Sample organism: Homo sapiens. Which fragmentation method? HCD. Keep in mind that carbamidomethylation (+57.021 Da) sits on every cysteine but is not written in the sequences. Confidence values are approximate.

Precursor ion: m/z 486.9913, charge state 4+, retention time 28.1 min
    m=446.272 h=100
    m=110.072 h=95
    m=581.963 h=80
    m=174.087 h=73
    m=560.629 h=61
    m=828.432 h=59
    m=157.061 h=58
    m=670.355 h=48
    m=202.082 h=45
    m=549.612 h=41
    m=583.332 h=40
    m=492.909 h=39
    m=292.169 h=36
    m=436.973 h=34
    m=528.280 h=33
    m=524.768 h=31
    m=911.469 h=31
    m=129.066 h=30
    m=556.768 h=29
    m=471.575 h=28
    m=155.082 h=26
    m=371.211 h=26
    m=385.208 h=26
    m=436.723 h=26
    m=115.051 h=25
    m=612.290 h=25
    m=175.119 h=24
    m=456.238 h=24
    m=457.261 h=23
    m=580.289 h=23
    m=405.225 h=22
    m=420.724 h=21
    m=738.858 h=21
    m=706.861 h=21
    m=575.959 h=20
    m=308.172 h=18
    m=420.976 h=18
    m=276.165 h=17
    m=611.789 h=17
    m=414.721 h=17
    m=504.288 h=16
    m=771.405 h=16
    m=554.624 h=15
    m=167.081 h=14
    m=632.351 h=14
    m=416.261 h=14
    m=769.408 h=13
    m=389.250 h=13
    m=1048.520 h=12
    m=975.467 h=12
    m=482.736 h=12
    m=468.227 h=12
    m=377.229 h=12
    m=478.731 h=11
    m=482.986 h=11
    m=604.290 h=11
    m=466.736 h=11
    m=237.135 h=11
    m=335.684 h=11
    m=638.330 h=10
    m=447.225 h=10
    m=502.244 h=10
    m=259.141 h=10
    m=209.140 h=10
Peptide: NSPGLHVQHM(ox)GTSHGITR (99%)
Modified residues: oxidation on M10
Elemental formula: C80H129N29O26S
Precursor mass error: -1.2 ppm
Bonds covered: 14 of 17
Stretches of unproven order: N1-S2, G4-L5, V7-Q8
Matched peaks: y1 +R (175.119), y2 +T (276.165), y3 +I (389.250), y4 +G (446.272), y5 +H (583.332), y5++ (292.169), y6 +S (670.355), y6++ (335.684), y7 +T (771.405), y8 +G (828.432), y8++ (414.721), y9 +M(ox) (975.467), y10++ +H (556.768), y12+++ +VQ (447.225), y13++ +H (738.858), y13+++ (492.909), y15+++ +GL (549.612), y16+++ +P (581.963), y16++++ (436.723), b2 +NS (202.082), y2-NH3 (259.141), y9-CH4SO (911.469), y10-CH4SO++ (524.768), y11-H2O++ (611.789), y11-NH3++ (612.290), y13-CH4SO++ (706.861), a2 (174.087), prec-NH3++++ (482.736), PG internal (155.082), HV-CO internal (209.140), HV internal (237.135), GLH internal (308.172), PGLH internal (405.225), PGLHVQ internal (632.351), immonium H (110.072), y16++++ 13C (436.973), prec-NH3++++ 13C (482.986)